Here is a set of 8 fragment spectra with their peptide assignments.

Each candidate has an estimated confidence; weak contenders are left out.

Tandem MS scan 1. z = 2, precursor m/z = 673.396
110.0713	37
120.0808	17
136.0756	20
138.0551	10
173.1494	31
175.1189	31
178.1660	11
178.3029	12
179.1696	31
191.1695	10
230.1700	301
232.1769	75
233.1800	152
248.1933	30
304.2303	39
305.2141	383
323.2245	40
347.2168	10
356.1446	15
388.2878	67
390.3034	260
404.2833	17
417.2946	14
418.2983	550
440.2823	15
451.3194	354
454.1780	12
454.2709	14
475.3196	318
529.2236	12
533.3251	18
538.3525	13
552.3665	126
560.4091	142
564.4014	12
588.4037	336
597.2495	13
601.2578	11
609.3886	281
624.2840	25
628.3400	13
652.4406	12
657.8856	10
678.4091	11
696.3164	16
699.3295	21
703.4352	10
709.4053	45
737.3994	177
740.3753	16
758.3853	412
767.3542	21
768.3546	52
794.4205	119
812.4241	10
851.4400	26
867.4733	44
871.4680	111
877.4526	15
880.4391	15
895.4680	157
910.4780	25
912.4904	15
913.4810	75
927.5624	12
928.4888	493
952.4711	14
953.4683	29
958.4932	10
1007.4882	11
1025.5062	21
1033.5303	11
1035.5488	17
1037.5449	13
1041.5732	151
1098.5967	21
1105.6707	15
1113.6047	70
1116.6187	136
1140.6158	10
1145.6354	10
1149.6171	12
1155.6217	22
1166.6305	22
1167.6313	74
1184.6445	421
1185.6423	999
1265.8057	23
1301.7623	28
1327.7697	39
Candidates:
#1 [+304.2071]-LGLC[+45.9877]GTK[+304.2071], 90%
Measured neutral mass: 1344.777 Da
Peaks accounted for:
whole tag: 305.2141
a1: 390.3034
b1: 418.2983
y1: 451.3194
b2: 475.3196
y2: 552.3665
a3: 560.4091
b3: 588.4037
y3: 609.3886
a4: 709.4053
b4: 737.3994
y4-18: 740.3753
y4: 758.3853
b5: 794.4205
a6: 867.4733
y5: 871.4680
b6-18: 877.4526
b6: 895.4680
y6-18: 910.4780
y6: 928.4888

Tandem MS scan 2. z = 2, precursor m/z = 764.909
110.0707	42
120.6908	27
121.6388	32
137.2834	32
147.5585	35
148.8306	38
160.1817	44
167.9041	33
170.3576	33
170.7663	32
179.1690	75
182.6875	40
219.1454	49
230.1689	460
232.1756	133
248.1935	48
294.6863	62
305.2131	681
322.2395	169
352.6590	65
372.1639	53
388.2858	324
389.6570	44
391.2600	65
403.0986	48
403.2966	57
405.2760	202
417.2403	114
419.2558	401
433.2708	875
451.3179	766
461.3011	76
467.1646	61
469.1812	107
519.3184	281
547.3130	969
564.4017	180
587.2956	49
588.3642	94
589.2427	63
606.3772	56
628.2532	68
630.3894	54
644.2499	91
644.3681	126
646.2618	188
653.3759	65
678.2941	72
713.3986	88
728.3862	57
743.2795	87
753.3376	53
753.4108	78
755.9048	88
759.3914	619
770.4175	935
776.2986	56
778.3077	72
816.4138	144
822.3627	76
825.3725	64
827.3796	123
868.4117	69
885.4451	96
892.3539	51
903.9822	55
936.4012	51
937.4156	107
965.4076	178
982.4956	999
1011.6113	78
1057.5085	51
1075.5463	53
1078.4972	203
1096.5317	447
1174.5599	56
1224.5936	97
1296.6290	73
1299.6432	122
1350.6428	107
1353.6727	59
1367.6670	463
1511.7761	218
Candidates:
#1 [+304.2071]-QNPDGC[+45.9877]LK[+304.2071], 90%
Measured neutral mass: 1527.803 Da
Peaks accounted for:
whole tag: 305.2131
a1: 405.2760
b1: 433.2708
y1: 451.3179
a2: 519.3184
b2: 547.3130
y2: 564.4017
b3: 644.3681
y3: 713.3986
precursor-18^2+: 755.9048
b4: 759.3914
y4: 770.4175
b5: 816.4138
y5-17: 868.4117
y5: 885.4451
a6: 937.4156
b6: 965.4076
y6: 982.4956
b7: 1078.4972
y7: 1096.5317

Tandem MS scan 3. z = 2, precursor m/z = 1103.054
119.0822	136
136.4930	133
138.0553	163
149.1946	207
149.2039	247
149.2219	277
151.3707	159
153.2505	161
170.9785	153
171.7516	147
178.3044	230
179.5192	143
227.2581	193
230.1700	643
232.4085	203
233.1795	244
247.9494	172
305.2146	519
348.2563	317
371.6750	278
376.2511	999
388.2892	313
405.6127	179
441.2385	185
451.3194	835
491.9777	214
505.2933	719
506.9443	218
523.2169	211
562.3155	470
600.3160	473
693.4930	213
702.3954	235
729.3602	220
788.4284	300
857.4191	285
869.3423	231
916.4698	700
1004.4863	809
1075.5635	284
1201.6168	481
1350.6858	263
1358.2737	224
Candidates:
#1 [+304.2071]-AEGPQEWVFQEC[+45.9877]K[+304.2071], 90%
Measured neutral mass: 2204.093 Da
Peaks accounted for:
whole tag: 305.2146
a1: 348.2563
b1: 376.2511
y1: 451.3194
b2: 505.2933
b3: 562.3155
y2: 600.3160
y3: 729.3602
y4: 857.4191
b6: 916.4698
y5: 1004.4863
b8: 1201.6168

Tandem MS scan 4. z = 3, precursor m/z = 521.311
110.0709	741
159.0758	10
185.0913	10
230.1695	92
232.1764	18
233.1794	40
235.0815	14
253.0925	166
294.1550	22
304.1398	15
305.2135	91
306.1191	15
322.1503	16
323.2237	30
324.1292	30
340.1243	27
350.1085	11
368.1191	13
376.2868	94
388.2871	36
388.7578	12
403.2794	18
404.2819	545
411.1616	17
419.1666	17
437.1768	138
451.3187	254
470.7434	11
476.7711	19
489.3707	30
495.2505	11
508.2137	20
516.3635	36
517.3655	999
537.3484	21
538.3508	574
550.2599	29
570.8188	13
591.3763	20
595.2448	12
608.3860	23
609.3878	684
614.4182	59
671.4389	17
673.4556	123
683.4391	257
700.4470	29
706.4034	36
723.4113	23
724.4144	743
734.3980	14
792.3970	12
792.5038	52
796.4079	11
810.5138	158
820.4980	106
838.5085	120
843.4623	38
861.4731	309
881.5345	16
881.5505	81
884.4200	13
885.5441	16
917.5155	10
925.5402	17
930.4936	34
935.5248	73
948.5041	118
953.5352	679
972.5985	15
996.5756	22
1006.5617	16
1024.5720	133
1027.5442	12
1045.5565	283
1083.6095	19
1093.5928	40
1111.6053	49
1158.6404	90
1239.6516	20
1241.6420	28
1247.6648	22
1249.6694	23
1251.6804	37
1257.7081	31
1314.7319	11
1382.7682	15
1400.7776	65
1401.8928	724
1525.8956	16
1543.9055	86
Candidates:
#1 (+304.21)-VLPSHDASK(+304.21), 99%
Cleavages seen: 8 of 8
Measured neutral mass: 1560.911 Da
Peaks accounted for:
imm(H): 110.0709
int. AS: 159.0758
int. PS: 185.0913
int. HD: 253.0925
int. PSH-18: 304.1398
whole tag: 305.2135
int. PSH: 322.1503
int. HDA: 324.1292
int. SHD: 340.1243
a1: 376.2868
b1: 404.2819
int. SHDA: 411.1616
int. PSHD: 437.1768
y1: 451.3187
a2: 489.3707
int. PSHDA: 508.2137
b2: 517.3655
y2: 538.3508
y8-18^2+: 570.8188
y3-18: 591.3763
int. PSHDAS: 595.2448
y3: 609.3878
b3: 614.4182
b4-18: 683.4391
y4-18: 706.4034
y4: 724.4144
a5: 810.5138
b5-18: 820.4980
b5: 838.5085
y5-18: 843.4623
y5: 861.4731
a6: 925.5402
y6-18: 930.4936
b6-18: 935.5248
y6: 948.5041
b6: 953.5352
a7: 996.5756
b7-18: 1006.5617
b7: 1024.5720
y7-18: 1027.5442
y7: 1045.5565
a8: 1083.6095
b8-18: 1093.5928
b8: 1111.6053
y8: 1158.6404

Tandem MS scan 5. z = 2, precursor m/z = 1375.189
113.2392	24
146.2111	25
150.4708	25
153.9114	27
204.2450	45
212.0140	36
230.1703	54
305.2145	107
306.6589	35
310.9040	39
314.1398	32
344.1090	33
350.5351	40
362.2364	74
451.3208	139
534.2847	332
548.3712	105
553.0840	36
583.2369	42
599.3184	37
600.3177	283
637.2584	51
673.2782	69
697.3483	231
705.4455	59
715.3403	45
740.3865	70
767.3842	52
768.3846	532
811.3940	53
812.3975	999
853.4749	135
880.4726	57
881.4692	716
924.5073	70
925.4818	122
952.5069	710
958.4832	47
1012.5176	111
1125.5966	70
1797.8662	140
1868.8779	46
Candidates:
#1 [+304.2071]-GGDYALAPGSQTSDLSLPDC[+45.9877]K[+304.2071], 90%
Measured neutral mass: 2748.363 Da
Peaks accounted for:
whole tag: 305.2145
b1: 362.2364
y1: 451.3208
b3: 534.2847
y2: 600.3177
b4: 697.3483
y3: 715.3403
a5: 740.3865
b5: 768.3846
y4: 812.3975
a6: 853.4749
b6: 881.4692
a7: 924.5073
y5: 925.4818
b7: 952.5069
y6: 1012.5176
y7: 1125.5966
y14: 1797.8662

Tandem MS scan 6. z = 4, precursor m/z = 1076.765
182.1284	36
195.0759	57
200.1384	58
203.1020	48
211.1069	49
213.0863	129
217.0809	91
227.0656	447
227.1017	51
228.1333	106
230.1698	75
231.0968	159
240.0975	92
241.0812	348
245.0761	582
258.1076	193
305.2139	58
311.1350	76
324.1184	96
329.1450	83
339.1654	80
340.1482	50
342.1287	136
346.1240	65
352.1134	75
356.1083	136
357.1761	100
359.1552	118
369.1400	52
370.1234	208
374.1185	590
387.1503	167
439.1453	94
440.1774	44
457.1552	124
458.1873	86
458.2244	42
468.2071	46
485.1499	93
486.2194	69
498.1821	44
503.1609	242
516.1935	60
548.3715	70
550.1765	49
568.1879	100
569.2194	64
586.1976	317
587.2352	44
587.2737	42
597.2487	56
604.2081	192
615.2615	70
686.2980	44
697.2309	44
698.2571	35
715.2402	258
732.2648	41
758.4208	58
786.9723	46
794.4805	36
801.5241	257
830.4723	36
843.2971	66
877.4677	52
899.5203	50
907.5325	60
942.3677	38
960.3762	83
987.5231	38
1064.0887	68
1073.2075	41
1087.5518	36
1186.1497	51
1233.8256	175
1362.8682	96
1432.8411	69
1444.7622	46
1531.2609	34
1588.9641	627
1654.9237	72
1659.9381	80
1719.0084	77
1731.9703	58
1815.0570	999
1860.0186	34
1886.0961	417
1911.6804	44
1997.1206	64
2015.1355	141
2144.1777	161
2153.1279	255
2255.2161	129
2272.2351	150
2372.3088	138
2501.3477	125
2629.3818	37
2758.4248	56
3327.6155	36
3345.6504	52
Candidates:
#1 (+42.01)-SDEETEQVEEEAQEEEVQEEAPEPEEK(+304.21)PRPK(+304.21), 99%
Cleavages seen: 18 of 30
Measured neutral mass: 4303.031 Da
Peaks accounted for:
int. QV-28: 200.1384
int. ET-28: 203.1020
int. ET-18: 213.0863
a2: 217.0809
b2-18: 227.0656
int. PE: 227.1017
int. QV: 228.1333
int. ET: 231.0968
int. EQ-18: 240.0975
b2: 245.0761
int. EQ: 258.1076
whole tag: 305.2139
int. EAQ-18: 311.1350
int. EAQ: 329.1450
int. EQV-18: 339.1654
a3: 346.1240
b3-18: 356.1083
int. EQV: 357.1761
int. TEQ: 359.1552
int. QEE-18: 369.1400
b3: 374.1185
int. QEE: 387.1503
int. EEAQ: 458.1873
int. TEQV: 458.2244
b4-18: 485.1499
int. EQVE: 486.2194
b4: 503.1609
int. QEEE: 516.1935
y2: 548.3715
b5-18: 586.1976
b5: 604.2081
b6-18: 715.2402
y4: 801.5241
b7-18: 843.2971
y10-17^2+: 899.5203
b8-18: 942.3677
b8: 960.3762
y13-17^2+: 1064.0887
y15^2+: 1186.1497
y5: 1233.8256
y6: 1362.8682
y8: 1588.9641
y10: 1815.0570
y11: 1886.0961
y12-18: 1997.1206
y12: 2015.1355
y13: 2144.1777
y14-17: 2255.2161
y14: 2272.2351
y17: 2629.3818
y18: 2758.4248
y23-17: 3327.6155

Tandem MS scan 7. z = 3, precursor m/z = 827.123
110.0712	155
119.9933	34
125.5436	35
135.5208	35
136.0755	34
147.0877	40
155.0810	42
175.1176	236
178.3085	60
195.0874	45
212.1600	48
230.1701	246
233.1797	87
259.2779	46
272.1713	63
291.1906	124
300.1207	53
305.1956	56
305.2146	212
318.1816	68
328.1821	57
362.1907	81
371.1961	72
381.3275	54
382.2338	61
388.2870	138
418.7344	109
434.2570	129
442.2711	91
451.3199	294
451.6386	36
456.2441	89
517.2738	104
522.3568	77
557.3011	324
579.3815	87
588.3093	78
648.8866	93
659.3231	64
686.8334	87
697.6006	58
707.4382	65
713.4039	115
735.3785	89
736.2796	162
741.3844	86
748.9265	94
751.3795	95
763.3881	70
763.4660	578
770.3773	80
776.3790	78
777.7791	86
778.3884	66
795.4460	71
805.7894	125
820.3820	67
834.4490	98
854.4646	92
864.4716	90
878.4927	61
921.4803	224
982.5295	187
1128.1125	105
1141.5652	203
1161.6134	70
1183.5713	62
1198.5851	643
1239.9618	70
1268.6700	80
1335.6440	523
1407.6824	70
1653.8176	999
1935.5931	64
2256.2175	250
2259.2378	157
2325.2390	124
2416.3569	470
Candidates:
#1 (+304.21)-ETSELK(+304.21)EAM(+15.99)EQQK(+304.21), 90%
Cleavages seen: 9 of 12
Measured neutral mass: 2478.347 Da
Peaks accounted for:
whole tag: 305.2146
b1: 434.2570
y1: 451.3199
y2: 579.3815
b6^2+: 648.8866
y3: 707.4382
b7^2+: 713.4039
b8^2+: 748.9265
b4: 751.3795
precursor-64^3+: 805.7894
b5: 864.4716

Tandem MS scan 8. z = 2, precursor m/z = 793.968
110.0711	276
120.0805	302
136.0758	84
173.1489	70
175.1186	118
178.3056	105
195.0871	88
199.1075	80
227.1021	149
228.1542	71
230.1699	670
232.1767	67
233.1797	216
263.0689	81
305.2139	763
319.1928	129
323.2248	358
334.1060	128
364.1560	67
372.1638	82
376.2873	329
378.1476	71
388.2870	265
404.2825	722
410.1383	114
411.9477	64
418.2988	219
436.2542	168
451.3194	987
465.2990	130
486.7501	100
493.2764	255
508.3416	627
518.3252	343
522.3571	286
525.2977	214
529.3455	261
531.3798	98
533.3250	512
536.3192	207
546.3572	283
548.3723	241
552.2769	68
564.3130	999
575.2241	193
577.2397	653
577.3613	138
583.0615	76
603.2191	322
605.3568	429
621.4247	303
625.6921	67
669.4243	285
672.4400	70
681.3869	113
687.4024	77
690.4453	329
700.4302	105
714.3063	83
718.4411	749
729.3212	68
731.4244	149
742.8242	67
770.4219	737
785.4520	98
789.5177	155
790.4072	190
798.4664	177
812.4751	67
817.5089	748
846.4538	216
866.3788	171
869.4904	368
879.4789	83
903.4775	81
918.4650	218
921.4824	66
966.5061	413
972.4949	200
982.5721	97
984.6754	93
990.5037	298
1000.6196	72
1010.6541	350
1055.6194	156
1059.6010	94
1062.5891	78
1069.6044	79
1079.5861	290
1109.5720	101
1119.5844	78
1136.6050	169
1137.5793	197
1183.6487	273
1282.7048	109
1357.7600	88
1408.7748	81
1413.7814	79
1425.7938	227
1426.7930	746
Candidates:
#1 [+304.2071]-VNSLVC[+45.9877]LGK[+304.2071], 90%
Measured neutral mass: 1585.921 Da
Peaks accounted for:
whole tag: 305.2139
a1: 376.2873
b1: 404.2825
y1: 451.3194
y2: 508.3416
b2: 518.3252
a3: 577.3613
b3: 605.3568
y3: 621.4247
a4: 690.4453
b4-18: 700.4302
b4: 718.4411
y4: 770.4219
precursor-17^2+: 785.4520
a5: 789.5177
b5: 817.5089
y5: 869.4904
b6: 966.5061
y6: 982.5721
y7: 1069.6044
b7: 1079.5861
b8-17: 1119.5844
b8: 1136.6050
y8: 1183.6487

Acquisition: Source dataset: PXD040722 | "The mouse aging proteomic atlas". Taxon: Mus musculus. Proteomic atlas of aging across eight mouse tissues (aorta, brain, heart, kidney, liver, lung, gastrocnemius muscle, abdominal skin) from male mice aged 6, 15, 24 and 30 months, with 4 biological replicates per age. Whole-tissue lysates and, for five tissues, a low-soluble protein-enriched fraction were analysed with TMT16plex labelling, so each multiplexed run combines all ages. The digesting enzyme was trypsin. The data come from Orbitrap Fusion Lumos.